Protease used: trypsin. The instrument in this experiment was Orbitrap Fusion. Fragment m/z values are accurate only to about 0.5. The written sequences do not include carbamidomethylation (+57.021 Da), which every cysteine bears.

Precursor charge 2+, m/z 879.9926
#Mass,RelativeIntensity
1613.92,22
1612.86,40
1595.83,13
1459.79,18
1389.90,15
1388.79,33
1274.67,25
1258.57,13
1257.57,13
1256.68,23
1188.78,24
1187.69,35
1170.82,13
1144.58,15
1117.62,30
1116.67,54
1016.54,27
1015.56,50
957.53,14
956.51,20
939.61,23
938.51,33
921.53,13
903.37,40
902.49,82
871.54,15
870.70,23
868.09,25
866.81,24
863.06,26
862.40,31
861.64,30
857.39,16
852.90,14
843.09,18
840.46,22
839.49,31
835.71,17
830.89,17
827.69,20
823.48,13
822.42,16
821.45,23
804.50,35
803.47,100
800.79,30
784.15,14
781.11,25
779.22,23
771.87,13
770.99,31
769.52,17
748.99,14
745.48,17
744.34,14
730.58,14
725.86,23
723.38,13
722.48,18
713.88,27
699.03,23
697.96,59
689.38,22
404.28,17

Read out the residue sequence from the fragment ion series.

Precursor (2+) at m/z 879.9926: neutral mass 1757.971 Da.

y series read C-terminus first; origin at water plus a proton (19.018):
y 404.28: +385.26 = a gap of unknown composition
y 689.38: +285.10 = a gap consistent with E + R, or V + W
y 803.47: +114.09 = N
y 902.49: +99.02 = V
y 1015.56: +113.07 = L/I
y 1116.67: +101.11 = T
y 1187.69: +71.02 = A
y 1274.67: +86.98 = S
y 1388.79: +114.12 = N
y 1459.79: +71.00 = A
MH+ minus the last y ion: 299.19 = a gap consistent with L/I + W

In the b series, reading runs from the N-terminus and begins at a proton (1.007):
b 744.34: +743.33 = a gap of unknown composition
b 857.39: +113.05 = L/I
b 956.51: +99.12 = V
b 1256.68: +300.17 = a gap consistent with H + Y, or N + W
b 1612.86: +356.18 = a gap of unknown composition
What remains between the final b ion and the whole peptide (MH+, less water)? 128.11 = K/Q

b 1256.68 plus y 689.38 differs from the neutral mass plus two protons by 186.07 = W
b 1256.68 plus y 404.28 differs from the neutral mass plus two protons by 99.03 = V
b 1612.86 plus y 404.28 differs from the neutral mass plus two protons by 257.15 = a gap consistent with A + W, or C(+57.02) + P, or E + K/Q, or R + T

That gives <gap 299.19>ANSATLVNWV<gap 257.15>(K/Q); these steps do not settle the rest. L stands for leucine or isoleucine, which have the same mass.

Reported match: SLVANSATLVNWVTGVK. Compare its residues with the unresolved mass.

299.19 = SLV (calculated 299.185)
257.15 = TGV (calculated 257.138)
Total: 1757.968 Da calculated, 1757.971 Da from the precursor.

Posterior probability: 99%
Interpreted peaks:
y4 404.28
y6 689.38
y7 803.47
y8 902.49
y9 1015.56
y10 1116.67
y11 1187.69
y12 1274.67
y13 1388.79
y14 1459.79
y14++ 730.58
b8 744.34
b9 857.39
b10 956.51
b12 1256.68
b16 1612.86
b9-H2O 839.49
b10-H2O 938.51
b16-NH3 1595.83
y7 iso1 804.50
y8 iso1 903.37
b10-H2O iso1 939.61
b10 iso1 957.53
y9 iso1 1016.54
y10 iso1 1117.62
y11 iso1 1188.78
b12 iso1 1257.57
y13 iso1 1389.90
b16 iso1 1613.92